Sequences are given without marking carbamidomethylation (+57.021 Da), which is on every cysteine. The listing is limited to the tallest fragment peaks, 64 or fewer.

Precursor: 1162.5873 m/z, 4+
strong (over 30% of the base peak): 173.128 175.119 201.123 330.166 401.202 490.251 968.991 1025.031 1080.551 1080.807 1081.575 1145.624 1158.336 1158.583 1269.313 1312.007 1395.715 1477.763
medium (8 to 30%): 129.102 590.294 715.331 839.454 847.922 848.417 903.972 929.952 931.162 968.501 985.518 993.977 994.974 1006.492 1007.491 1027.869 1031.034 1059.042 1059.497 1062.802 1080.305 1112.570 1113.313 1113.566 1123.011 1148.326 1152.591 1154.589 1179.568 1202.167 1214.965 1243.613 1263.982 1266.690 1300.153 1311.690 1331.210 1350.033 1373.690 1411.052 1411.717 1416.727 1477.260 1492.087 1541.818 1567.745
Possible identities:
1. SLEAQADKYSTKEDKYEEEIKLLEEKLKEAETRAEFAER - firm
Modifications: none | Theoretical neutral mass: 4646.3239 Da | Intensity explained: 68% | Protein: Tropomyosin beta chain (TPM2, P07951) | Position in protein: 206-244 | Species: Homo sapiens | Order not fixed by the main ion series: S1-L2, K8-Y9, S10-D14, K26-E29, A30-E31, T32-E38
Ions assigned: 173.128 [a2], 175.119 [y1], 201.123 [b2], 330.166 [b3], 401.202 [b4], 490.251 [y8^2], 590.294 [y10^2], 715.331 [b7], 839.454 [y14^2], 847.922 [b15^2], 848.417 [b15^2 isotope], 903.972 [y15^2], 968.501 [y16^2], 993.977 [b17^2], 1006.492 [b9], 1007.491 [b9 isotope], 1025.031 [y17^2], 1027.869 [y25^3], 1080.305 [y36^4], 1080.551 [y36^4 isotope], 1080.807 [y36^4 2nd isotope], 1081.575 [y18^2], 1123.011 [b19^2], 1145.624 [y19^2], 1158.336 [parent-NH3^4], 1158.583 [parent-NH3^4 isotope], 1179.568 [y10], 1202.167 [y20^2], 1243.613 [b21^2], 1266.690 [y21^2], 1300.153 [b22^2], 1311.690 [y32^3], 1331.210 [y22^2], 1350.033 [y33^3], 1373.690 [y34^3], 1395.715 [y23^2], 1477.260 [y24^2], 1477.763 [y24^2 isotope]

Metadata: This one is from Homo sapiens. The sample: clinical group: histologically normal; time: fetal; material: ovary; extract: basic reversed-phase peptide fractionation; method: basic reversed-phase fractionation, LTQ Orbitrap Elite; fraction: 05. The digest was prepared with trypsin. Fragmentation was done with HCD.